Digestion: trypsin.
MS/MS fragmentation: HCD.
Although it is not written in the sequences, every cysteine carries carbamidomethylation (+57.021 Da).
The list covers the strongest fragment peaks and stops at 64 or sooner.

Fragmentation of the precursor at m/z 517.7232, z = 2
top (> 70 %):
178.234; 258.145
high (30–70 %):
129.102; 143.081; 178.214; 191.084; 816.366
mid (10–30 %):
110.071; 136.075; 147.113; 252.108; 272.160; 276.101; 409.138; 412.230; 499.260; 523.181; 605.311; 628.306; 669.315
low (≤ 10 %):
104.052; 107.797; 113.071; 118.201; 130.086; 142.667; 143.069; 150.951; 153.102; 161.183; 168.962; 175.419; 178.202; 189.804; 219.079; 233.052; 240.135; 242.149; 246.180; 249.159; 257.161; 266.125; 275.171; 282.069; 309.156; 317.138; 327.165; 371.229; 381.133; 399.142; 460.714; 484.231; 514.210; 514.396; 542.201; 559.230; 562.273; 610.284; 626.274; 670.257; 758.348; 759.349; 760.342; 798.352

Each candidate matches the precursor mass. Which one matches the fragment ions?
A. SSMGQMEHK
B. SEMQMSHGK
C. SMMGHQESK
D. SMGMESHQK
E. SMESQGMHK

Candidate D, SMGMESHQK. Ion matches (b and y): 1 for A, 1 for B, 4 for C, 9 for D and 3 for E.

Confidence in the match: 0.99
Annotation: [(147.113, "y1"), (275.171, "y2"), (412.230, "y3"), (499.260, "y4"), (628.306, "y5"), (759.349, "y6"), (816.366, "y7"), (219.079, "b2"), (276.101, "b3"), (129.102, "y1-18"), (130.086, "y1-17"), (257.161, "y2-18"), (258.145, "y2-17"), (798.352, "y7-18"), (191.084, "a2"), (104.052, "imm M"), (110.071, "imm H")]